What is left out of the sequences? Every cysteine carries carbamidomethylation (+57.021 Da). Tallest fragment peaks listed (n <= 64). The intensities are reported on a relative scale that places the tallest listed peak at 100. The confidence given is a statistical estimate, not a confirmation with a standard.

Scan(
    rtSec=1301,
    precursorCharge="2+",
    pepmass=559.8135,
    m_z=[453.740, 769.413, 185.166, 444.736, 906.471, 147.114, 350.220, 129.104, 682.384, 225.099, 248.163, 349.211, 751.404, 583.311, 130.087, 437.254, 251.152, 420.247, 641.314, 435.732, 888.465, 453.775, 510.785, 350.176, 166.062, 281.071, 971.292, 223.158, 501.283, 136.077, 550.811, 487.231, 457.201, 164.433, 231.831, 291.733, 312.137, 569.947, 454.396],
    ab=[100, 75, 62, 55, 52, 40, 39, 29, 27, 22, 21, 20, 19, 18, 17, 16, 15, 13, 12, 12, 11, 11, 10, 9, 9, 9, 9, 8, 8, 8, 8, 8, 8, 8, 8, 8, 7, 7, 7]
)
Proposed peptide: VIHSVYATTK (confidence 99%)
Modified residues: none | Formula: C51H83N13O15 | Bonds covered: 8 of 9 | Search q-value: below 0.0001 | Precursor neutral mass: 1117.612 Da | Order not fixed by the main ion series: V1-I2
Explained peaks:
147.11 → y1
248.16 → y2
349.21 → y3
420.25 → y4
583.31 → y5
682.38 → y6
769.41 → y7
906.47 → y8
453.74 → y8++
350.22 → b3
437.25 → b4
129.10 → y1-H2O
130.09 → y1-NH3
751.40 → y7-H2O
888.47 → y8-H2O
444.74 → y8-H2O++
185.17 → a2
550.81 → p-H2O++
223.16 → int IH-CO
225.10 → int HS
251.15 → int IH
487.23 → int HSVY
136.08 → imm Y

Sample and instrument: Protease used: trypsin. Peptides were fragmented with HCD and the spectra were recorded on Orbitrap Exploris 480.